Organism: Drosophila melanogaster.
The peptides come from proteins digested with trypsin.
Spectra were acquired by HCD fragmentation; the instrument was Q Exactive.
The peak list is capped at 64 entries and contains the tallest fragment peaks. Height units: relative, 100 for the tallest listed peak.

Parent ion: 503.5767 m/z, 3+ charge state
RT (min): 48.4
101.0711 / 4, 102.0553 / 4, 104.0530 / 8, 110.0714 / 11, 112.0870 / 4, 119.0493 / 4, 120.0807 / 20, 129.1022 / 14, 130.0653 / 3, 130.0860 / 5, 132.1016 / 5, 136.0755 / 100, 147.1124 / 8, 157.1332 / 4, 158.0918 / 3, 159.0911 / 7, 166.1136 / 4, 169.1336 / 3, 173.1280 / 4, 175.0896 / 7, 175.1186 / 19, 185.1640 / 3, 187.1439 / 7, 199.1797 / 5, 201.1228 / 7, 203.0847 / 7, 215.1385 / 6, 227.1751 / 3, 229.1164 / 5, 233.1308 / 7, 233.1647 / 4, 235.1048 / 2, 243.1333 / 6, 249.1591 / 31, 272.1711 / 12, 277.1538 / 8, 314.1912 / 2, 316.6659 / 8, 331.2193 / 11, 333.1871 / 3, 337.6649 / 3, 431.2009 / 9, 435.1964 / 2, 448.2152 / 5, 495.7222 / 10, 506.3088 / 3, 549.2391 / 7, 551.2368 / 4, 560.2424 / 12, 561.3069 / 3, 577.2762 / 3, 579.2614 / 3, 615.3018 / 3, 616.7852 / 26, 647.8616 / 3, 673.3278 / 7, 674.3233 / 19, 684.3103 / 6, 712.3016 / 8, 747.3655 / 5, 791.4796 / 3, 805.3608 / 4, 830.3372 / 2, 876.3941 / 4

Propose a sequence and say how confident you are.
#1 YLIEEGGDWDRR (secure)

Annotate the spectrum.
* 102.0553 = imm. E
* 112.0870 = imm. R-NH3
* 136.0755 = imm. Y
* 158.0918 = y1-NH3
* 159.0911 = imm. W
* 166.1136 = y2++
* 175.1186 = y1
* 199.1797 = int. LI-CO
* 215.1385 = int. IE-CO
* 227.1751 = int. LI
* 243.1333 = int. IE
* 249.1591 = a2
* 277.1538 = b2
* 314.1912 = y2-NH3
* 316.6659 = y4++
* 331.2193 = y2
* 431.2009 = y7++
* 495.7222 = y8++
* 551.2368 = y9-H2O++
* 560.2424 = y9++
* 615.3018 = y4-NH3
* 616.7852 = y10++
* 673.3278 = y11++